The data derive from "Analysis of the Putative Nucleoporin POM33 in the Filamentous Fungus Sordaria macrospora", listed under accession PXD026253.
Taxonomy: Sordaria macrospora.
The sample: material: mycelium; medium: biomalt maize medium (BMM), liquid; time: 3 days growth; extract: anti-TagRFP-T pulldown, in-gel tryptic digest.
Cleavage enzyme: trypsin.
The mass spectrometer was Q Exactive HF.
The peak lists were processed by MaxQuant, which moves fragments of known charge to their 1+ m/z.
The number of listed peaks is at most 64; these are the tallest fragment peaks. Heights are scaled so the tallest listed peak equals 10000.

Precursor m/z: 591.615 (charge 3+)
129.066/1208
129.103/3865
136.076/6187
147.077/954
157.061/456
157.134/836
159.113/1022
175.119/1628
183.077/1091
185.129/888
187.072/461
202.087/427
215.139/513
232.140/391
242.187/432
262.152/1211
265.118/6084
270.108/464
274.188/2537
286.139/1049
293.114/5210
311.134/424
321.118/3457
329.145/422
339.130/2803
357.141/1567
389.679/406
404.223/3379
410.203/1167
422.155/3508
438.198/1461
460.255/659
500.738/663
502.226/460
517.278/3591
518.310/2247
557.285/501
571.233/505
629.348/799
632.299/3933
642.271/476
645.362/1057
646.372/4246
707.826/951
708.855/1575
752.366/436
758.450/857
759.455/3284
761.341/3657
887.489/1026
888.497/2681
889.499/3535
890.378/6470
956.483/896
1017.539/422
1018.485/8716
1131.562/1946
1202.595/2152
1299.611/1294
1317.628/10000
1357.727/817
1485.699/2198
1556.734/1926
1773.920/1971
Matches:
1. [-17.0265]-QASSVDAIKEEDGGEVR, probability 99%
Monoisotopic mass: 1771.8224 Da
Explained intensity: 49%
Cleavages seen: 14 of 16
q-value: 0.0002
Protein match: Linoleate diol synthase (SMACR_09193, A0A8S9A3N1)
Protein positions: 999-1015
Neutral mass: 1771.823 Da
Assignments: 157.134 = AI-CO internal; 175.119 = y1; 183.077 = b2; 185.129 = AI internal; 187.072 = DA internal; 242.187 = IK internal; 270.108 = b3; 274.188 = y2; 286.139 = VDA internal; 329.145 = a4; 339.130 = b4-H2O; 357.141 = b4; 438.198 = b5-H2O; 460.255 = y4; 500.738 = y9-H2O^2+; 517.278 = y5; 557.285 = y10-H2O^2+; 571.233 = b6; 632.299 = y6; 642.271 = b7; 708.855 = y13^2+; 752.366 = y14^2+; 761.341 = y7; 890.378 = y8; 1018.485 = y9; 1131.562 = y10; 1202.595 = y11; 1299.611 = y12-H2O; 1317.628 = y12; 1485.699 = y14-H2O